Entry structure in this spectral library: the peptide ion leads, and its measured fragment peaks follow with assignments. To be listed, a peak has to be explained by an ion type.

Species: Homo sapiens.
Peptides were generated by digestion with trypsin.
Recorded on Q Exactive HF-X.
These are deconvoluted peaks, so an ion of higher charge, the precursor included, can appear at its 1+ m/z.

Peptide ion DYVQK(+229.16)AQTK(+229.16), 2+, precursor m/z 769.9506
101.071; 30 "Imm-Q" / 136.076; 21 "Imm-Y" / 230.171; 654 "intact tag" / 251.103; 107 "a2" / 279.098; 114 "b2" /
376.277; 92 "y1" / 378.167; 30 "b3" / 477.324; 73 "y2" / 517.344; 74 "y5²⁺" / 605.384; 72 "y3" /
676.422; 190 "y4" / 863.486; 84 "b5" / 934.522; 67 "b6" / 1033.679; 33 "y5" / 1062.581; 54 "b7" /
1161.740; 154 "y6" / 1260.807; 108 "y7" / 1423.871; 254 "y8" / 1538.899; 999 "p"
Match probability: 0.99

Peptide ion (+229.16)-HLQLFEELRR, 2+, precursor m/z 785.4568
110.071; 63 "Imm-H" / 112.087; 79 "Imm-R-NH3" / 158.093; 59 "y1-NH3" / 175.119; 999 "y1" / 230.171; 866 "intact tag" /
339.235; 179 "a1" / 367.230; 529 "b1" / 444.305; 78 "y3" / 480.314; 233 "b2" / 608.373; 211 "b3" /
721.458; 155 "b4" / 776.946; 234 "p-NH3²⁺" / 868.528; 77 "b5" / 997.571; 119 "b6" / 1126.613; 164 "b7" /
1186.662; 70 "y9-NH3" / 1203.688; 63 "y9" / 1239.688; 68 "b8" / 1367.803; 55 "a9" / 1395.800; 75 "b9" /
1569.910; 635 "p"
Match probability: 0.99

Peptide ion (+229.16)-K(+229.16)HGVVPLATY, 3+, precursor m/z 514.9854
110.072; 341 "Imm-H" / 136.076; 376 "Imm-Y" / 182.082; 296 "y1" / 183.150; 159 "PL-CO internal" / 211.145; 117 "PL internal" /
230.171; 794 "intact tag" / 283.130; 125 "y2" / 724.488; 60 "b2" / 781.510; 485 "b3" / 852.584; 780 "a4" /
880.579; 823 "b4" / 951.652; 312 "a5" / 979.647; 999 "b5" / 1076.701; 135 "b6" / 1161.790; 120 "a7" /
1189.784; 125 "b7"
Match probability: 0.99

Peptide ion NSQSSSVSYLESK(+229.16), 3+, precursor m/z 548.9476
101.071; 138 "Imm-Q" / 102.055; 141 "Imm-E" / 136.076; 987 "Imm-Y" / 174.088; 62 "a2" / 202.083; 84 "b2" /
215.140; 84 "LE-CO internal" / 216.099; 79 "SQ internal" / 223.109; 105 "SY-CO internal" / 230.171; 999 "intact tag" / 243.135; 73 "LE internal" /
251.104; 68 "SY internal" / 312.131; 53 "b3-H2O" / 313.116; 55 "b3-NH3" / 330.142; 81 "b3" / 376.277; 615 "y1" /
417.174; 56 "b4" / 463.309; 797 "y2" / 574.341; 147 "y3-H2O" / 592.353; 640 "y3" / 705.437; 169 "y4"
Match probability: 0.99